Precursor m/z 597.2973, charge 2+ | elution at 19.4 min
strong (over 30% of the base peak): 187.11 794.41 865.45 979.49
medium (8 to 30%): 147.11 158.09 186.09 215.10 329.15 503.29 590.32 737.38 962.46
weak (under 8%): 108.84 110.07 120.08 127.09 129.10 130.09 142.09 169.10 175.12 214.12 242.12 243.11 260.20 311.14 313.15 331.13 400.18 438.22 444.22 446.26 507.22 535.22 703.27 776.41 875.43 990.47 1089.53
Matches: {"DVNAGFSGGEIK": "99%"}
Chemical formula: C51H80N14O19
Precursor mass error: +6.4 ppm
Matched intensity: 89%
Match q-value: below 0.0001
Peaks accounted for: {"immonium F": 120.08, "y1-H2O": 129.10, "y1-NH3": 130.09, "y1": 147.11, "NA-CO internal": 158.09, "NA internal": 186.09, "a2": 187.11, "VN internal": 214.12, "b2": 215.10, "NAG internal": 243.11, "y2": 260.20, "b3-H2O": 311.14, "b3": 329.15, "SGGE internal": 331.13, "b4": 400.18, "y4": 446.26, "y5": 503.29, "y6": 590.32, "y7": 737.38, "y8": 794.41, "y9": 865.45, "y10-NH3": 962.46, "y10": 979.49}

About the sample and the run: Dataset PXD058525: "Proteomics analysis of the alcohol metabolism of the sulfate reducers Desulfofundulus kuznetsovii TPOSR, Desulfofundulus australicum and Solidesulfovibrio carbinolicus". The digestion used trypsin. The measurements used Orbitrap Exploris 480 as the mass spectrometer and HCD for fragmentation.